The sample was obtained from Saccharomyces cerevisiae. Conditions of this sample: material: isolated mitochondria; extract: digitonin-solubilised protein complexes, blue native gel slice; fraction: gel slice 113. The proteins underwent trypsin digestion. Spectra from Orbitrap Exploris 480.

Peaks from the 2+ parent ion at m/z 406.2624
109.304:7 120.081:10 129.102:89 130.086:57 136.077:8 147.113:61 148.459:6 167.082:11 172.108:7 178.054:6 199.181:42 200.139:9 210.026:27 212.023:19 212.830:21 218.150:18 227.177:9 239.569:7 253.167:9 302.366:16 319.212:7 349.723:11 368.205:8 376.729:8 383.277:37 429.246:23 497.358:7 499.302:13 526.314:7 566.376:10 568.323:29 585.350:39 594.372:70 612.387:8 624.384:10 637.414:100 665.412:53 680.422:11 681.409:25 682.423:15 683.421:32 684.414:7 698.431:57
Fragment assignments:
* 147.11 = y1
* 218.15 = y2
* 429.25 = y4
* 585.35 = y5
* 698.43 = y6
* 349.72 = y6++
* 227.18 = b2
* 383.28 = b3
* 594.37 = b5
* 665.41 = b6
* 129.10 = y1-H2O
* 130.09 = y1-NH3
* 200.14 = y2-H2O
* 568.32 = y5-NH3
* 681.41 = y6-NH3
* 199.18 = a2
* 566.38 = a5
* 637.41 = a6
* 368.21 = internal RPN
Top candidate: LLRPNAK (high)
PTMs: none
Molecular formula: C36H66N12O9
Monoisotopic mass: 810.5076 Da
Protein match: Large ribosomal subunit protein uL23m (MRP20, P32387)
Residues: 93-99
Protein's organism: Saccharomyces cerevisiae
Precursor neutral mass: 810.510 Da
Specificity: one end was not made by the enzyme
Order not shown by the fragments: P4-N5